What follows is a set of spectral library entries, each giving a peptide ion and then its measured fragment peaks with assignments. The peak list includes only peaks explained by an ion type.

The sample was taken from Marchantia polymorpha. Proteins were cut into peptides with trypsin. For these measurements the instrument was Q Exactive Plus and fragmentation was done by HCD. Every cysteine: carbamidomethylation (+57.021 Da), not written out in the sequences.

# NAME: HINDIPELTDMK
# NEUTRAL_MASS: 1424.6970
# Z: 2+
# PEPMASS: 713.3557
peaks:
[110.071,100] = H immonium
[129.102,91] = y1-H2O
[223.155,90] = a2
[251.149,79] = b2
[833.404,63] = y7
[1175.553,57] = y10
[147.112,41] = y1
[278.153,38] = y2
[593.302,35] = b5
[480.220,31] = b4
[130.086,20] = y1-NH3
[704.347,18] = precursor-H2O^2
[556.259,16] = internal PELTD
[946.481,15] = y8
[565.309,14] = a5
[343.161,13] = internal IND
[104.053,13] = M immonium
[102.055,12] = E immonium
[819.394,12] = b7
[494.226,12] = y4
[227.101,11] = internal PE
[347.182,9] = b3-H2O
[607.313,9] = y5
[393.179,9] = y3
[215.138,9] = internal LT
[815.395,8] = y7-H2O
[340.188,8] = internal IPE
[228.133,6] = internal IN
ID confidence: 99%

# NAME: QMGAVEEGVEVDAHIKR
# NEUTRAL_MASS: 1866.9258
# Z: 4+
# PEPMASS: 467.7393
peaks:
[102.055,100] = E immonium
[484.268,90] = y8^2
[475.263,72] = y8-H2O^2
[129.102,57] = internal GV-CO
[419.747,56] = y7^2
[739.418,50] = y6
[562.314,50] = y10^2
[370.213,42] = y6^2
[175.119,38] = y1
[388.164,35] = b4
[624.392,33] = y5
[201.123,30] = internal VE-CO
[487.232,29] = b5
[371.137,28] = b4-NH3
[312.700,27] = y5^2
[157.097,22] = internal GV
[838.491,21] = y7
[416.297,21] = y3
[967.532,20] = y8
[303.213,20] = y2
[229.117,19] = internal VE
[616.273,19] = b6
[553.357,19] = y4
[533.801,17] = y9^2
[617.832,17] = y11-H2O^2
[370.154,17] = b4-H2O
[277.183,16] = y4^2
[110.071,14] = H immonium
[241.082,14] = internal EE-H2O
[626.834,13] = y11^2
[260.106,13] = b2
[300.100,13] = b3-NH3
[598.266,12] = b6-H2O
[286.139,11] = internal EGV
[470.205,10] = b5-NH3
[459.234,9] = a5
[317.127,9] = b3
[359.172,9] = internal MGAV
[802.343,8] = b8
[211.107,8] = internal VE-H2O
[784.324,8] = b8-H2O
[101.071,8] = a1
[259.092,7] = internal EE
[228.133,7] = internal GAV
[187.070,6] = internal EG
[243.079,5] = b2-NH3
[415.178,5] = internal VEEG
[682.350,5] = y12-H2O^2
[316.114,5] = internal EEG
[599.251,5] = b6-NH3
[129.066,4] = internal GA
[268.128,4] = internal EGV-H2O
[169.061,4] = internal EG-H2O
[322.185,4] = internal AHI
ID confidence: 99%